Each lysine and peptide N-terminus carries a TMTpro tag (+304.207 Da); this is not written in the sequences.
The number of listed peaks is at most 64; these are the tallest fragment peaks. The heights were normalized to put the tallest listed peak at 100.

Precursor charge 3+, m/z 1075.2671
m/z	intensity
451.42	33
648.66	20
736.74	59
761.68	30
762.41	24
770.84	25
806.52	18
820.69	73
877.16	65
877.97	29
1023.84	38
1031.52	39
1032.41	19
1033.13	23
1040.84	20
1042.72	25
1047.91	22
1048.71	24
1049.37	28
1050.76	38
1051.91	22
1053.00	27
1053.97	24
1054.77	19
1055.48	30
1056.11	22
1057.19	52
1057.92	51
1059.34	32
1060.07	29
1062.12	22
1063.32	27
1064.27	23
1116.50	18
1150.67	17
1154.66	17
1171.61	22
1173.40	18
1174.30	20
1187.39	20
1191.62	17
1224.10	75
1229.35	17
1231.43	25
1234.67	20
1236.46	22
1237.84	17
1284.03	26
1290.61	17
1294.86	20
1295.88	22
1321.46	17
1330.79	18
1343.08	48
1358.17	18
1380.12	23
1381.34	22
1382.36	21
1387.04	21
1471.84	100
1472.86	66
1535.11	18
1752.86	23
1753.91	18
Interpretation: DHYIFSVESTGVLPPDVLVSEAIK (fairly high)
Modifications: only the fixed ones
Molecular formula: C136[13C]14H237N29[15N]4O44
Error: +3.8 ppm
Share of listed intensity explained: 31%
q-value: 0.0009
Protein: DNA-directed RNA polymerases I and III subunit RPAC1 (POLR1C, O15160)
Position in protein: 304-327
Neutral mass: 3222.779 Da
Residues the ladder does not order: D1-E8, S9-G11, P14-D16, V17-A22
Interpreted peaks:
- 451.42: y1
- 648.66: b8(2+)
- 736.74: y11(2+)
- 770.84: b11(2+)
- 820.69: b12(2+)
- 877.16: b13(2+)
- 1031.52: b16(2+)
- 1187.39: b19(2+) or y20-H2O(2+)
- 1330.79: b22(2+)
- 1387.04: b23(2+)
- 1471.84: y11
- 1472.86: y11 isotope
- 1752.86: b13
- 1753.91: b13 isotope

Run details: The sample was prepared from Homo sapiens. The sample: strain: HEK293T; material: cultured cells; extract: AHA-labelled newly synthesized proteins, streptavidin enrichment. The peptides come from proteins digested with trypsin. Acquisition: CID on Orbitrap Fusion Lumos. Fragment tolerance: 0.5 m/z.